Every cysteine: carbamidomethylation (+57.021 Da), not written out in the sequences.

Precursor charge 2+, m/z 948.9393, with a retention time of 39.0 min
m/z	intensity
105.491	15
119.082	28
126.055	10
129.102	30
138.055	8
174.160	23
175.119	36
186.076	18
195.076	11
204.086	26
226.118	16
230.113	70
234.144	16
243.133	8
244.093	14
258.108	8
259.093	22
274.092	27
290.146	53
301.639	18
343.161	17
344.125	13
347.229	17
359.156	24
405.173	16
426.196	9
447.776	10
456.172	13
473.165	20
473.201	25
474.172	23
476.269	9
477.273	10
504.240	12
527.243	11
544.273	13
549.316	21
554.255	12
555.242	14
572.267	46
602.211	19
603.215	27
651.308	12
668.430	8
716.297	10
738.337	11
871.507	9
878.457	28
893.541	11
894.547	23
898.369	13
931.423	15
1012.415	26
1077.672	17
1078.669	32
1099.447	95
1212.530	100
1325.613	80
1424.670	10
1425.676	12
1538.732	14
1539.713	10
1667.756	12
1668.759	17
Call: TQENVILSNCSFVDDR [very high]
Mods: only the fixed ones
Elemental formula: C78H125N23O30S
Theoretical neutral mass: 1895.8683 Da
Matched intensity: 55%
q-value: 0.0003
Stretches of unproven order: T1-Q2
Explained peaks: 175.12 is y1, 230.11 is b2, 244.09 is internal-EN, 258.11 is internal-QE, 290.15 is y2, 343.16 is internal-ENV, 359.16 is b3, 405.17 is y3, 456.17 is b4-NH3, 473.20 is b4, 504.24 is y4, 544.27 is a5, 554.26 is b5-H2O, 555.24 is b5-NH3, 572.27 is b5, 651.31 is y5, 738.34 is y6, 898.37 is y7, 1012.42 is y8, 1099.45 is y9, 1212.53 is y10, 1325.61 is y11, 1424.67 is y12, 1425.68 is y12 isotope, 1538.73 is y13, 1667.76 is y14, 1668.76 is y14 isotope

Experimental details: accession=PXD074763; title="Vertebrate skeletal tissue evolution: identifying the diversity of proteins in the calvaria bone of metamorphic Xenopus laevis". Sample source (organism): Xenopus laevis. Sample details: material: calvaria bone (frontoparietal); time: stage NF60 (metamorphic tadpole). Enzyme: trypsin. Tandem mass spectra were obtained on Q Exactive HF-X by means of HCD fragmentation.